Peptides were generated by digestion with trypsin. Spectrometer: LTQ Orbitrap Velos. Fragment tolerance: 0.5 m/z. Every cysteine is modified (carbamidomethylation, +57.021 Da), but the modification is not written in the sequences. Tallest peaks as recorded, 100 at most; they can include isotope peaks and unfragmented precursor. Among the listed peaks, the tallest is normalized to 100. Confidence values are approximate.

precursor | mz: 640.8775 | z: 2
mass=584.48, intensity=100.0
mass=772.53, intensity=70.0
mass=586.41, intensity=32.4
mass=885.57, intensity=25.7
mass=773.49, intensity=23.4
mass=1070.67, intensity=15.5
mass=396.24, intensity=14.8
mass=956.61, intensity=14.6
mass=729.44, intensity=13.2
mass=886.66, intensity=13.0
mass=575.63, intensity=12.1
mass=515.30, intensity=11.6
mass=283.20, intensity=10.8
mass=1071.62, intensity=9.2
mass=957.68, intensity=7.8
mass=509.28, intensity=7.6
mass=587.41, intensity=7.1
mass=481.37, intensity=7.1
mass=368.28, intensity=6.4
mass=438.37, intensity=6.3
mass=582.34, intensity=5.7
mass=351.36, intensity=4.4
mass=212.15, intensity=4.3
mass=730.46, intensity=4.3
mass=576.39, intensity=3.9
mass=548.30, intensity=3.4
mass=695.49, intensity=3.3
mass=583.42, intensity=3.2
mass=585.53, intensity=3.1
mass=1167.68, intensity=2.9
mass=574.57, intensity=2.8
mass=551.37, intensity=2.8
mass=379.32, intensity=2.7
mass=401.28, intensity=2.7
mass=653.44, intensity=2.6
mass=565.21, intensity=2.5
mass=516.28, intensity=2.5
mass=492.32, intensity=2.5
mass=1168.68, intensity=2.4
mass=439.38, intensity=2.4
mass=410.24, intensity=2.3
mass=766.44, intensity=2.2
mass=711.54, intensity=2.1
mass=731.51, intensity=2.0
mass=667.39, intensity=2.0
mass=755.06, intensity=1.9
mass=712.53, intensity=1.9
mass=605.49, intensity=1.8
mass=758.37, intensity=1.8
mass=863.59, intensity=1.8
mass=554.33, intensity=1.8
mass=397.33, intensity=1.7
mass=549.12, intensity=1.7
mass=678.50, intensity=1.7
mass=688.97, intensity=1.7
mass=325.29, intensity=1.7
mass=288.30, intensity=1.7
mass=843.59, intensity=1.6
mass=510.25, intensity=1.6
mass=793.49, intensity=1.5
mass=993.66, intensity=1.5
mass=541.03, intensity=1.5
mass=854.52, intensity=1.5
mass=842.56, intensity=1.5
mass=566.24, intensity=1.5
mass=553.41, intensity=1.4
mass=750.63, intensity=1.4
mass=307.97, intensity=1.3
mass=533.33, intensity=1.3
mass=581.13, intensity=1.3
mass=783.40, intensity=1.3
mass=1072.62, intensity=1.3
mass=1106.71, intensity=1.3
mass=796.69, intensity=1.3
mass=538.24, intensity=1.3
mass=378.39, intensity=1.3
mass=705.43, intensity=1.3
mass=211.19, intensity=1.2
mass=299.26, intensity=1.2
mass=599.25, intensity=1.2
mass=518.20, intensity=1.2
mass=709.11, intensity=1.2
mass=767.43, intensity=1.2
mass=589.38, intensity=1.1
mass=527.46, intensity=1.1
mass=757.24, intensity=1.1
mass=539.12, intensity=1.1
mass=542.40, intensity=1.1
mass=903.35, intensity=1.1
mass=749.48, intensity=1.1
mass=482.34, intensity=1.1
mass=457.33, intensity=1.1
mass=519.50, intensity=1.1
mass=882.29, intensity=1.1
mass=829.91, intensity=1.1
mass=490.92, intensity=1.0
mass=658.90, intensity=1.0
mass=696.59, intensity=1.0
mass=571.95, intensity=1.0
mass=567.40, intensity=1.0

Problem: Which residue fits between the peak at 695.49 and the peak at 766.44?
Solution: For a gap of 70.95, the match is alanine (A), with residue mass 71.04.

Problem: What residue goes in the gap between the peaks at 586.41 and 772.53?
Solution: The distance between the peaks is 186.12, which fits the residue mass of tryptophan (W), 186.08.

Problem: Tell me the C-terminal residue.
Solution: It is arginine (R).

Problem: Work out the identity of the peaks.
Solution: {"368.28": "a4", "379.32": "b4-NH3", "396.24": "b4", "397.33": "b4 M+1", "401.28": "y3", "481.37": "a5", "492.32": "b5-NH3", "509.28": "b5", "510.25": "b5 M+1", "515.30": "y4", "516.28": "y4 M+1", "584.48": "y10^2", "586.41": "y5", "587.41": "y5 M+1", "695.49": "b6", "696.59": "b6 M+1", "766.44": "b7", "767.43": "b7 M+1", "772.53": "y6", "773.49": "y6 M+1", "885.57": "y7", "886.66": "y7 M+1", "956.61": "y8", "957.68": "y8 M+1", "1070.67": "y9", "1071.62": "y9 M+1", "1167.68": "y10", "1168.68": "y10 M+1"}

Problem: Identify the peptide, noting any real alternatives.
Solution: IPNALWANLIR [near certain]

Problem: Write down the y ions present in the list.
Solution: y3, y4, y5, y6, y7, y8, y9 and y10.